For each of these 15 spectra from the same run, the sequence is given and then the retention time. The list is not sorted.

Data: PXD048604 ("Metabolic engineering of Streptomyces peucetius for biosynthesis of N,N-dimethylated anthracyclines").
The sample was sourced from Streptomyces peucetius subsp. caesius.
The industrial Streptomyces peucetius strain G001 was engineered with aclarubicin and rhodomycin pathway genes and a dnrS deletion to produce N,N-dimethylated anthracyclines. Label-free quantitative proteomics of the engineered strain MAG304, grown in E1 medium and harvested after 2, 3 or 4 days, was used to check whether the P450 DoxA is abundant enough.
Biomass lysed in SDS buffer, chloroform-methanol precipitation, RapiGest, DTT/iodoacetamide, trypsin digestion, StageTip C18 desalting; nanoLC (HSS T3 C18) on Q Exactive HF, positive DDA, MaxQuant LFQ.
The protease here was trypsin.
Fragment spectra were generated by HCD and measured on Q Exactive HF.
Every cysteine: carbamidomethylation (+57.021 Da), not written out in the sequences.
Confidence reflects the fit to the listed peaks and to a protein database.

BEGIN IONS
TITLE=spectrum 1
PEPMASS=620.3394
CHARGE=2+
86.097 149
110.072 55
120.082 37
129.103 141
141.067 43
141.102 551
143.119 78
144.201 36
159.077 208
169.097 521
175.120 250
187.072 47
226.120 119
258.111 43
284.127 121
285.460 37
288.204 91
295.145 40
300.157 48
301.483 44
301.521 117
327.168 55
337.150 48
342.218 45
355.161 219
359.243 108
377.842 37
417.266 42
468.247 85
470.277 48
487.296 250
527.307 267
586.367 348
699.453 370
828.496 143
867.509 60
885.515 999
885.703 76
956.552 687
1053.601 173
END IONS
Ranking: {"DAPAGELVQAIR": "99%"}
Peak labels: immonium L/I 86.097, internal-AP-CO 141.102, a2 159.077, internal-AP 169.097, y1 175.120, b2 187.072, internal-PAG 226.120, internal-AGE 258.111, b3 284.127, y2 288.204, internal-GEL 300.157, a4 327.168, b4-H2O 337.150, y3-NH3 342.218, b4 355.161, y3 359.243, internal-PAGEL 468.247, y4-NH3 470.277, y4 487.296, y10²⁺ 527.307, y5 586.367, y6 699.453, y7 828.496, y8-H2O 867.509, y8 885.515, y9 956.552, y10 1053.601
Retention time: 44.5 min

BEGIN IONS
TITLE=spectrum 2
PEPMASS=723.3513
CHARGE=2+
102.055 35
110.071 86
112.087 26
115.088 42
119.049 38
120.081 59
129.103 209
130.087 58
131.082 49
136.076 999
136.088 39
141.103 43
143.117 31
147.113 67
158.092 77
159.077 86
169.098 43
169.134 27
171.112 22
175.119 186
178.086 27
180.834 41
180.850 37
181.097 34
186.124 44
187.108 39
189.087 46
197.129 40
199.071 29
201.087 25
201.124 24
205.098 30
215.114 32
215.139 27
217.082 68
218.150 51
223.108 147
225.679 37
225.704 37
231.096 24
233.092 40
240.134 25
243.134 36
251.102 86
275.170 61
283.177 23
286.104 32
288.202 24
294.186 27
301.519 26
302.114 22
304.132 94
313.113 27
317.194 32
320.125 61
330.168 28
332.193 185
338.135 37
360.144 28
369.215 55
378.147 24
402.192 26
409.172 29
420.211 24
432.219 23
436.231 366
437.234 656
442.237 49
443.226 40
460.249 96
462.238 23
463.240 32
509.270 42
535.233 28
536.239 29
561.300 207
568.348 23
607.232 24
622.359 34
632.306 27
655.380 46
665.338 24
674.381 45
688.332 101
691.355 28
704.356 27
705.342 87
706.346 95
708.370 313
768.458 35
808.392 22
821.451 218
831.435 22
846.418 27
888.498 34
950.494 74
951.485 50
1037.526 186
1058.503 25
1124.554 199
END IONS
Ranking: {"ASYSSEIFTQGGAK": "99%"}
Peak labels: immonium E 102.055, immonium F 120.081, y1-H2O 129.103, y1-NH3 130.087, a2 131.082, immonium Y 136.076, y1 147.113, b2 159.077, internal-SE-CO 189.087, internal-SE-H2O 199.071, y2-NH3 201.124, internal-EI-CO 215.139, internal-SE 217.082, y2 218.150, internal-SY-CO 223.108, internal-SY-H2O 233.092, internal-EI 243.134, internal-SY 251.102, y3 275.170, b3-H2O 304.132, internal-SYS-H2O 320.125, internal-SEI 330.168, y4 332.193, internal-SYS 338.135, b4 409.172, y5-NH3 443.226, y5 460.249, y6 561.300, b6-H2O 607.232, y7 708.370, y8 821.451, y9 950.494, y10 1037.526, y11 1124.554
Retention time: 36.1 min

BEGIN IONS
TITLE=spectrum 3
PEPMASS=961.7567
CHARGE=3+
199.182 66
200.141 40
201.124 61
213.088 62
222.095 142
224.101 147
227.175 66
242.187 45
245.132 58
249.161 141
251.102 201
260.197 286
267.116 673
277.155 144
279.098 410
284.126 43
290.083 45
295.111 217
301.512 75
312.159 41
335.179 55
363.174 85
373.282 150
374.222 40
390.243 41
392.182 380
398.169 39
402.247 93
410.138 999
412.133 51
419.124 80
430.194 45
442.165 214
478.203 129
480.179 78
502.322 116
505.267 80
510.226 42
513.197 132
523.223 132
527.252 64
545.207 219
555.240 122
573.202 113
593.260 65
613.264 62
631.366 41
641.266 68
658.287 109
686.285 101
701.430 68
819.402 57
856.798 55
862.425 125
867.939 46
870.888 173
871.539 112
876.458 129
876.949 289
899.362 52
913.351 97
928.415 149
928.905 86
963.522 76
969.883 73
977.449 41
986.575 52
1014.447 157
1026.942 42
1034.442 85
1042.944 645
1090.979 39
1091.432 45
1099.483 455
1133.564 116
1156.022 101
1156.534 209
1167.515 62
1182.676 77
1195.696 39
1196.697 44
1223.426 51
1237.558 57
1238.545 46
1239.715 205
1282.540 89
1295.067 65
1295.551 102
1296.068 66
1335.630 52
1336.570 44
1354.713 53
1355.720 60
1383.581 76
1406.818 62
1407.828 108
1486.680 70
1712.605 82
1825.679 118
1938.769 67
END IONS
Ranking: {"MYDYLLGGDDNYQSDRDACEELLK": "99%"}
Peak labels: internal-LL-CO 199.182, internal-LL 227.175, y2-H2O 242.187, internal-YL-CO 249.161, internal-YD-CO 251.102, y2 260.197, a2 267.116, internal-YL 277.155, internal-YD 279.098, b2 295.111, y3 373.282, internal-DYL 392.182, b3 410.138, internal-CEE 419.124, y4 502.322, internal-DYLL 505.267, a4 545.207, internal-YDYL 555.240, b4 573.202, y5 631.366, a5 658.287, b5 686.285, y7 862.425, y14²⁺ 870.888, y15²⁺ 928.415, y8 977.449, y17²⁺ 1014.447, y18-NH3²⁺ 1034.442, y18²⁺ 1042.944, y19-NH3²⁺ 1090.979, y19²⁺ 1099.483, y9 1133.564, y20²⁺ 1156.022, y20²⁺ isotope 1156.534, y21²⁺ 1237.558, y22²⁺ 1295.067, y11 1335.630
Retention time: 53.7 min

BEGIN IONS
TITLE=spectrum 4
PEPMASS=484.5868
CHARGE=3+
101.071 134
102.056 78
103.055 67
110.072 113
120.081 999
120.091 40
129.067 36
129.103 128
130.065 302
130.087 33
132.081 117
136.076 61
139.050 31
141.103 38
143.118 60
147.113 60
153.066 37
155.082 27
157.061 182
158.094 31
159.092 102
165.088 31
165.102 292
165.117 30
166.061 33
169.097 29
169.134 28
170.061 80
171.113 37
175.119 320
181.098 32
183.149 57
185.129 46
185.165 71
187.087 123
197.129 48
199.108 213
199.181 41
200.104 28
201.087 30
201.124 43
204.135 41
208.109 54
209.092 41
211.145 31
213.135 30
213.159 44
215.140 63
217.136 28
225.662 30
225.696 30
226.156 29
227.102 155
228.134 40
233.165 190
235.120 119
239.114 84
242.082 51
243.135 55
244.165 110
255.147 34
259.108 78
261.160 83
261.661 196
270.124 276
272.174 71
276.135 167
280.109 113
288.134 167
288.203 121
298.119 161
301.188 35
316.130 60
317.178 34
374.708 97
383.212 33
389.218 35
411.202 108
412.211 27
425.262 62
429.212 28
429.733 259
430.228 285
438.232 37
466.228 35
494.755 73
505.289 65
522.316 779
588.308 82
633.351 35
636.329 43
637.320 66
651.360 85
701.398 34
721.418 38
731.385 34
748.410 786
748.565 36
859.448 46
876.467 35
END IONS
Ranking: {"EWLFQPEPHLR": "99%"}
Peak labels: immonium Q 101.071, a1 102.056, immonium H 110.072, immonium F 120.081, y1-NH3 158.094, immonium W 159.092, y1 175.119, internal-PE-CO 199.108, internal-PE-H2O 209.092, y3²⁺ 213.135, internal-PE 227.102, internal-LF-CO 233.165, internal-PH 235.120, internal-LF 261.160, y4²⁺ 261.661, internal-FQ 276.135, a2 288.134, y2 288.203, b2-H2O 298.119, b2 316.130, y5-H2O²⁺ 317.178, y6²⁺ 374.708, internal-LFQ 389.218, b3-H2O 411.202, y3 425.262, b3 429.212, y7-H2O²⁺ 429.733, y7-NH3²⁺ 430.228, y4-NH3 505.289, y4 522.316, y5-H2O 633.351, y5 651.360, y6-NH3 731.385, y6 748.410, y7-NH3 859.448, y7 876.467
Retention time: 50.2 min

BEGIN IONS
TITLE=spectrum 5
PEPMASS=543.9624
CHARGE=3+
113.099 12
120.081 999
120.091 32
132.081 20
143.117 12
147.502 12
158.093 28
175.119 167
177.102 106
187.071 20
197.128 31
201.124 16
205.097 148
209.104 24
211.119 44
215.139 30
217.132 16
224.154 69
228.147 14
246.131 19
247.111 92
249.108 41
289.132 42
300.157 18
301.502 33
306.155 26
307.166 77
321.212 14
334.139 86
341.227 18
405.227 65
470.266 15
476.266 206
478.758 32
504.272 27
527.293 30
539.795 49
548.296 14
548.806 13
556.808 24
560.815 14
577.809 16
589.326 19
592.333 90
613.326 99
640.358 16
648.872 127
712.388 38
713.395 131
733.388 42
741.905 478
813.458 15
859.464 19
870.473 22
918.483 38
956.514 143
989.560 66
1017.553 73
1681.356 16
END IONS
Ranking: {"FGEIARPFVHAVMR": "99%"}
Peak labels: immonium F 120.081, y1-NH3 158.093, y1 175.119, a2 177.102, internal-GE 187.071, b2 205.097, internal-HA 209.104, internal-AR 228.147, y2-NH3 289.132, internal-GEI 300.157, y2 306.155, y5²⁺ 307.166, b3 334.139, internal-IAR 341.227, y3 405.227, y4 476.266, y8²⁺ 478.758, y9-NH3²⁺ 548.296, y9²⁺ 556.808, b10²⁺ 577.809, y10²⁺ 592.333, y5 613.326, y11-NH3²⁺ 640.358, y11²⁺ 648.872, y6 712.388, y12²⁺ 713.395, y13-NH3²⁺ 733.388, y13²⁺ 741.905, y7 859.464, b8 918.483, y8 956.514, a9 989.560, b9 1017.553
Retention time: 45.8 min

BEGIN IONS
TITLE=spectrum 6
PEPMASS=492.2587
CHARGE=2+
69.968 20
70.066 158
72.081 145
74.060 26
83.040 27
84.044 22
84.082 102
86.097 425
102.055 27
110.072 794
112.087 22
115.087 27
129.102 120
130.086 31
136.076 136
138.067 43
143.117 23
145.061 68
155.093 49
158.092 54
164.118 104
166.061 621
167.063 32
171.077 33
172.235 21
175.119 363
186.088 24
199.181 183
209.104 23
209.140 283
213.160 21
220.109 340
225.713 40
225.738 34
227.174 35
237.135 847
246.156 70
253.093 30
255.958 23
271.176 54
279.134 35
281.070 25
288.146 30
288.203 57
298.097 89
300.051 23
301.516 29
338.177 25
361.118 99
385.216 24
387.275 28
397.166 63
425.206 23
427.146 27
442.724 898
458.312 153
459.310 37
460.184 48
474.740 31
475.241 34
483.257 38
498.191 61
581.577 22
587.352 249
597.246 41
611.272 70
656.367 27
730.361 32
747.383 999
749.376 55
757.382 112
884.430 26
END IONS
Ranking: {"VHCEAVLR": "99%"}
Peak labels: immonium V 72.081, immonium E-H2O 84.044, immonium L/I 86.097, immonium E 102.055, immonium H 110.072, immonium R-NH3 112.087, y1-NH3 158.092, y1 175.119, a2 209.140, internal-VL 213.160, b2 237.135, y2-NH3 271.176, y2 288.203, internal-HC 298.097, internal-CEA 361.118, y3 387.275, b3 397.166, y7²⁺ 442.724, y4 458.312, internal-CEAV 460.184, parent-H2O²⁺ 483.257, y5 587.352, b5 597.246, y6-NH3 730.361, y6 747.383
Retention time: 21.3 min

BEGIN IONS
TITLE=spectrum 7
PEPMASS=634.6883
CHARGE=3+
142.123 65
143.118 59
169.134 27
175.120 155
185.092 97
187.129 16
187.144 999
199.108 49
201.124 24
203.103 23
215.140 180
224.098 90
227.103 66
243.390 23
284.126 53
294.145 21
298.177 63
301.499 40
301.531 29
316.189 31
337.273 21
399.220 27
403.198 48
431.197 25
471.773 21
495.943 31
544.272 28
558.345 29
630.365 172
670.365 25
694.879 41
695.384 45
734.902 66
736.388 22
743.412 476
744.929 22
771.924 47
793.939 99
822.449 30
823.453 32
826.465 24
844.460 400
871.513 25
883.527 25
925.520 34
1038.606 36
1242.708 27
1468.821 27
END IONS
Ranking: {"TITTPEGFLAALEQVRR": "99%"}
Peak labels: y1 175.120, internal-TT-H2O 185.092, a2 187.144, internal-TP 199.108, internal-TT 203.103, b2 215.140, internal-PE 227.103, internal-PEG 284.126, b3-H2O 298.177, b3 316.189, b4-H2O 399.220, y8²⁺ 471.773, y4 558.345, y11²⁺ 630.365, y5-NH3 670.365, y12²⁺ 694.879, y12²⁺ isotope 695.384, y13-NH3²⁺ 734.902, y13²⁺ 743.412, y14²⁺ 793.939, y15²⁺ 844.460, y7 871.513, y8-NH3 925.520, y9-NH3 1038.606, y11-NH3 1242.708
Retention time: 65.1 min

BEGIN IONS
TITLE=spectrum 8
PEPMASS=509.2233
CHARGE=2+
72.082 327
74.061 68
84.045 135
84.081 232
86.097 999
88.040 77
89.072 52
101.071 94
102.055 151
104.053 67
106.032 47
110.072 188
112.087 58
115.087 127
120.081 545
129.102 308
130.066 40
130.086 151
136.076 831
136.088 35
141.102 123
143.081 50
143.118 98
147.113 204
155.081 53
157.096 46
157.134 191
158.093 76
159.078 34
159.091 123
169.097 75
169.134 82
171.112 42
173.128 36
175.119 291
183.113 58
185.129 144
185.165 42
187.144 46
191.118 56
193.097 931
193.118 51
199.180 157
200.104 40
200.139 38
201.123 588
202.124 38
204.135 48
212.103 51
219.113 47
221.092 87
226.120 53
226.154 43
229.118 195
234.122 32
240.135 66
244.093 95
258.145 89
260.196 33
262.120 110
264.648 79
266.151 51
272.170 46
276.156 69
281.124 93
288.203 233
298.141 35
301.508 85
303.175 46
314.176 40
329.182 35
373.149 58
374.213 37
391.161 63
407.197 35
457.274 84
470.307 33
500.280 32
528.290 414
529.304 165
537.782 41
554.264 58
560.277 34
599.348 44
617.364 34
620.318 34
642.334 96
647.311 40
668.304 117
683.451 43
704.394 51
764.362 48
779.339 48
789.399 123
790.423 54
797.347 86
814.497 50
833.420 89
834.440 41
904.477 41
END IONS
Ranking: {"GYENFMEK": "99%"}
Peak labels: immonium E-H2O 84.045, immonium K-NH3 84.081, immonium E 102.055, immonium M 104.053, immonium F 120.081, y1-H2O 129.102, y1-NH3 130.086, immonium Y 136.076, y1 147.113, a2 193.097, b2 221.092, y2-H2O 258.145, y2 276.156, internal-ENF-H2O 373.149, internal-ENF 391.161, y3 407.197, y4 554.264, y5 668.304, y6-H2O 779.339, y6 797.347
Retention time: 34.0 min

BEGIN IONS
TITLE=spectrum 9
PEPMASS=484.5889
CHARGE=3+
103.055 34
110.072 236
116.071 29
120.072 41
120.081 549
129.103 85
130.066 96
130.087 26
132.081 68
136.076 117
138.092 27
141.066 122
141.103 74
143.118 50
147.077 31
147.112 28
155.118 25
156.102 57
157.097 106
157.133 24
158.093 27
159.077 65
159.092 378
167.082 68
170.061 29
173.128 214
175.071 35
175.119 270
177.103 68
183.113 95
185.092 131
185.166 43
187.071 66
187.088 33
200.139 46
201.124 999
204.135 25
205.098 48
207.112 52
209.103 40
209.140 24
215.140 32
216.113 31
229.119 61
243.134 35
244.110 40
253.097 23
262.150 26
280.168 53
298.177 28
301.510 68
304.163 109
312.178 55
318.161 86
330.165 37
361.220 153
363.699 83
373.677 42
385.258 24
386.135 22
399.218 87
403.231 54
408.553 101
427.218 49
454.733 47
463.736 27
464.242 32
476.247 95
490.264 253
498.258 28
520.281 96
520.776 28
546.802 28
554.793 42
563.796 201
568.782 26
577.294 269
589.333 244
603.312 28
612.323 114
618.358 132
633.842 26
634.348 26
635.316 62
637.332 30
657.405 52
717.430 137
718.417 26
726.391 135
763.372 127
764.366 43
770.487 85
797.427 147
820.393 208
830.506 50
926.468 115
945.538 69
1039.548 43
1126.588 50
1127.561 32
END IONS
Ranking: {"DLPSLEAHVSVER": "99%"}
Peak labels: immonium H 110.072, y1-NH3 158.093, y1 175.119, a2 201.124, b2 229.119, a3 298.177, y2 304.163, internal-SLE 330.165, y6²⁺ 363.699, y7²⁺ 399.218, y3 403.231, y11³⁺ 408.553, internal-PSLE 427.218, y8-H2O²⁺ 454.733, y8²⁺ 463.736, y8²⁺ isotope 464.242, y4 490.264, internal-PSLEA 498.258, y9²⁺ 520.281, y10-H2O²⁺ 554.793, y10²⁺ 563.796, y5 589.333, y11²⁺ 612.323, internal-PSLEAH 635.316, y6 726.391, y7 797.427, y8 926.468, y9 1039.548, y10 1126.588
Likely interfering peptide: ADSSFDIVSKVER, charge 3, m/z 484.92; its peaks: b2 187.071, y5 618.358, y6 717.430, y7 830.506, y8 945.538
Retention time: 40.4 min

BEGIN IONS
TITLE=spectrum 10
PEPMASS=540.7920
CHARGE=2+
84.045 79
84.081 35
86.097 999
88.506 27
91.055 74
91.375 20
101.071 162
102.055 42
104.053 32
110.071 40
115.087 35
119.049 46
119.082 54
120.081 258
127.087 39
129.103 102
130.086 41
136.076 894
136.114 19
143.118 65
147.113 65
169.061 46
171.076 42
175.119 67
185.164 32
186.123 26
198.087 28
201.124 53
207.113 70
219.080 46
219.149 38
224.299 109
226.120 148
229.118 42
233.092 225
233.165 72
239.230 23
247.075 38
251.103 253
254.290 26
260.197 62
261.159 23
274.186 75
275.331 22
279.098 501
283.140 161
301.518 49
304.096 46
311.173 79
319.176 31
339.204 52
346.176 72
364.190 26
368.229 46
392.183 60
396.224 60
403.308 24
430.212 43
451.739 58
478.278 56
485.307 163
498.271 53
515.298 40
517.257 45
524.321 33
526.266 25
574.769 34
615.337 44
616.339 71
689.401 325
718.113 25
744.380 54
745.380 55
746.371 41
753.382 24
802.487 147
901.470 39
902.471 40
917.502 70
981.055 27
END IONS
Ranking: {"YDLFGPQLK": "99%"}
Peak labels: immonium Q-NH3 84.045, immonium K-NH3 84.081, immonium L/I 86.097, immonium Q 101.071, immonium F 120.081, y1-H2O 129.103, y1-NH3 130.086, immonium Y 136.076, y1 147.113, internal-DL-CO 201.124, internal-PQ 226.120, internal-DL 229.118, internal-LF-CO 233.165, a2 251.103, y2 260.197, internal-LF 261.159, b2 279.098, internal-GPQ 283.140, internal-PQL 339.204, a3 364.190, b3 392.183, internal-GPQL 396.224, internal-FGPQ 430.212, y4 485.307, y6 689.401, y7 802.487, y8 917.502
Retention time: 48.6 min

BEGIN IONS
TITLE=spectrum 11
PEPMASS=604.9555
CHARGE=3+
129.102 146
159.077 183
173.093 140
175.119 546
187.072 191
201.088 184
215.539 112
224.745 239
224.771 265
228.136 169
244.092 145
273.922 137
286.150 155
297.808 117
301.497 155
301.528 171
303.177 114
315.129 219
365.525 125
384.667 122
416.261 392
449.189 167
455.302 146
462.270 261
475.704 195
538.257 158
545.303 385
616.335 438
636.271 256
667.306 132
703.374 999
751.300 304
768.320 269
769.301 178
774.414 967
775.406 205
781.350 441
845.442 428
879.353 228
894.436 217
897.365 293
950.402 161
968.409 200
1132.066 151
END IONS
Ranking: {"EASSHAADQAAASAELQR": "99%"}
Peak labels: internal-AS 159.077, a2 173.093, y1 175.119, internal-AD 187.072, b2 201.088, internal-DQ 244.092, y2-NH3 286.150, y2 303.177, internal-ADQ 315.129, y3 416.261, b9²⁺ 449.189, b10-H2O²⁺ 475.704, y16³⁺ 538.257, y4 545.303, y5 616.335, b7-H2O 636.271, y6 703.374, b8-H2O 751.300, b8 769.301, y7 774.414, y8 845.442, b9-H2O 879.353, b9 897.365, b10-H2O 950.402, b10 968.409
Retention time: 23.9 min

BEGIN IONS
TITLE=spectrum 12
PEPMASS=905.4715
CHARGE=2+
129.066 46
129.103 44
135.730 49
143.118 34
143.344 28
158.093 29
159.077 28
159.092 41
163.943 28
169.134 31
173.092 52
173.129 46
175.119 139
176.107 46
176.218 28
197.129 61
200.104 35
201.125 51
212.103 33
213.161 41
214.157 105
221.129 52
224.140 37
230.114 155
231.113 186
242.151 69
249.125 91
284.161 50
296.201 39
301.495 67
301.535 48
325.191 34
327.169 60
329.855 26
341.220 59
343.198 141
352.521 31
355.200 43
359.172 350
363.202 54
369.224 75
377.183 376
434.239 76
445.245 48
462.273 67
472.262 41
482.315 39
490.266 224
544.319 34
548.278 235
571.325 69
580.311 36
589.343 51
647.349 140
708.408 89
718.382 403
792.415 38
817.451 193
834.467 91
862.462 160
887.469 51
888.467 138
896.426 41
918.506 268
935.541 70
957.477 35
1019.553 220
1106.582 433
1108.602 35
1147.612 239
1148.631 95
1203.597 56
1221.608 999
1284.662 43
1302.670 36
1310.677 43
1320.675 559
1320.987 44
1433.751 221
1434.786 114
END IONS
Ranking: {"FTQLVDSTTVAVNASTR": "99%"}
Peak labels: y1-NH3 158.093, internal-AS 159.077, internal-TV-CO 173.129, y1 175.119, internal-TV 201.125, internal-TQ-H2O 212.103, internal-LV 213.161, internal-QL-CO 214.157, a2 221.129, internal-TQ 230.114, b2-H2O 231.113, internal-QL 242.151, b2 249.125, internal-QLV 341.220, internal-TQL 343.198, b3-H2O 359.172, y3 363.202, b3 377.183, y4 434.239, a4 462.273, b4-H2O 472.262, b4 490.266, y5 548.278, b5-H2O 571.325, b5 589.343, y6 647.349, y7 718.382, y8 817.451, y9 918.506, y10 1019.553, y11 1106.582, y12-H2O 1203.597, y12 1221.608, y13-H2O 1302.670, y13 1320.675, y14 1433.751
Retention time: 42.3 min

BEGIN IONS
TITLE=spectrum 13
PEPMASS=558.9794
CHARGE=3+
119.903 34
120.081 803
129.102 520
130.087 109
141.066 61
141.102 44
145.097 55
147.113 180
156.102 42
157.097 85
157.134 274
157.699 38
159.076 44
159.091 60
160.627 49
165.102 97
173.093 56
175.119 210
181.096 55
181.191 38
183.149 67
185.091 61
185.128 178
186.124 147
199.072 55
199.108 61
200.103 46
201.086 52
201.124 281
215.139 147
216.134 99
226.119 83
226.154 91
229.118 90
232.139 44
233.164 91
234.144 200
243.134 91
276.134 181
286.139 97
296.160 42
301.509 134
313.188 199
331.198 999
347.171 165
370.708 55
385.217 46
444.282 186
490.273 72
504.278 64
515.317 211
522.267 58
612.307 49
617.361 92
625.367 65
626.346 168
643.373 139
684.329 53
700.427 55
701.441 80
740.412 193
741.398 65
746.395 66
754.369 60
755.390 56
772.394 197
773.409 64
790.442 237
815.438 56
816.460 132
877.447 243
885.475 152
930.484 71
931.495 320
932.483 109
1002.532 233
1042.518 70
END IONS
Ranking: {"GKQSQTAALFQALPSK": "99%"}
Peak labels: immonium F 120.081, y1-H2O 129.102, y1-NH3 130.087, internal-TA-CO 145.097, y1 147.113, y3-H2O²⁺ 157.097, internal-AL-CO 157.134, internal-TA 173.093, internal-PS 185.091, internal-AL 185.128, b2 186.124, internal-QA 200.103, y2-H2O 216.134, y2 234.144, internal-FQ 276.134, y3-H2O 313.188, y3 331.198, internal-FQA 347.171, y4 444.282, y5 515.317, b6-H2O 612.307, y6-H2O 625.367, y6-NH3 626.346, y6 643.373, b7-NH3 684.329, b8 772.394, y7-NH3 773.409, y7 790.442, b9 885.475
Retention time: 41.9 min

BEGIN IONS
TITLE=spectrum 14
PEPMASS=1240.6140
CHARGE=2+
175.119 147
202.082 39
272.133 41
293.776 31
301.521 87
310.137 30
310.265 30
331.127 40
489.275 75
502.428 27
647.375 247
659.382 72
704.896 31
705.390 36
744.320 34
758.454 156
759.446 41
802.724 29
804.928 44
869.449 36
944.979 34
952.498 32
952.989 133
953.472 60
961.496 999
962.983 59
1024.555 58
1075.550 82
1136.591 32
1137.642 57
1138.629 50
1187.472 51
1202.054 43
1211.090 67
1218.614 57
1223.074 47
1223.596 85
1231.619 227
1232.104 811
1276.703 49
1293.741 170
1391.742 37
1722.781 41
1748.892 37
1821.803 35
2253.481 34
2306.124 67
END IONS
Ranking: {"NSELDGQQAEDRLHEVGITVNR": "99%"}
Peak labels: y1 175.119, b2 202.082, y2-NH3 272.133, b3 331.127, y4 489.275, y11²⁺ 647.375, y6 659.382, y12²⁺ 704.896, b7 744.320, y7 758.454, y14²⁺ 804.928, y17-H2O²⁺ 952.498, y17-NH3²⁺ 952.989, y17²⁺ 961.496, y9 1024.555, y19²⁺ 1075.550, y10 1137.642, b11 1187.472, parent-H2O²⁺ 1231.619, parent-NH3²⁺ 1232.104, y11-NH3 1276.703, y11 1293.741, y12-NH3 1391.742, b15 1722.781, b21 2306.124
Retention time: 40.3 min

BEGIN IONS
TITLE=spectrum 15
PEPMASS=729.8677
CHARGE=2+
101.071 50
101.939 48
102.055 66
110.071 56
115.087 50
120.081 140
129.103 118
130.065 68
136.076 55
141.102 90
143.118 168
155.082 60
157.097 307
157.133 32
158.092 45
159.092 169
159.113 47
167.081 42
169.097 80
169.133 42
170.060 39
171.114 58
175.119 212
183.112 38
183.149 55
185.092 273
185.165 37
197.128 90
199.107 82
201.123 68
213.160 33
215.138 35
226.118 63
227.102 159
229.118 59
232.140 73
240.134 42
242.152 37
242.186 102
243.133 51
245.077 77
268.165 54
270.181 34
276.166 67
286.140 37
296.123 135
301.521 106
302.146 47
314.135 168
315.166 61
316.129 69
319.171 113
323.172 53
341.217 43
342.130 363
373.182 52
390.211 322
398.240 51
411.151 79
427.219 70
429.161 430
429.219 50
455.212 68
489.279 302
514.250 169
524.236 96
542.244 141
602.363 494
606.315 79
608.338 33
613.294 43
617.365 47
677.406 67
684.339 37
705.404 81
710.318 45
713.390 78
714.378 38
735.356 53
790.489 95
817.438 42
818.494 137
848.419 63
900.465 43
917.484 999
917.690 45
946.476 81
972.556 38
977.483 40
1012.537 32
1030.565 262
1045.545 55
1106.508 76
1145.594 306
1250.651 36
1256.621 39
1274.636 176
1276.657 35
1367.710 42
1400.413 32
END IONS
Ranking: {"SPEDLWELVASGR": "99%"}
Peak labels: immonium E 102.055, internal-VA-CO 143.118, a2 157.097, y1-NH3 158.092, immonium W 159.092, b2-H2O 167.081, internal-VA 171.114, y1 175.119, b2 185.092, internal-LV-CO 185.165, internal-PE-CO 199.107, internal-DL-CO 201.123, internal-LV 213.160, internal-EL-CO 215.138, internal-PE 227.102, internal-DL 229.118, y2 232.140, internal-EL 243.133, internal-ED 245.077, a3 286.140, b3-H2O 296.123, y3-NH3 302.146, b3 314.135, internal-VASG 315.166, internal-WE 316.129, y3 319.171, internal-PED 342.130, y4-NH3 373.182, y4 390.211, b4-H2O 411.151, b4 429.161, internal-PEDL 455.212, y5 489.279, a5 514.250, b5-H2O 524.236, b5 542.244, y6 602.363, b6-H2O 710.318, y7-H2O 713.390, y7-NH3 714.378, y8-NH3 900.465, y8 917.484, y9 1030.565, y10 1145.594, y11-H2O 1256.621, y11 1274.636
Retention time: 63.9 min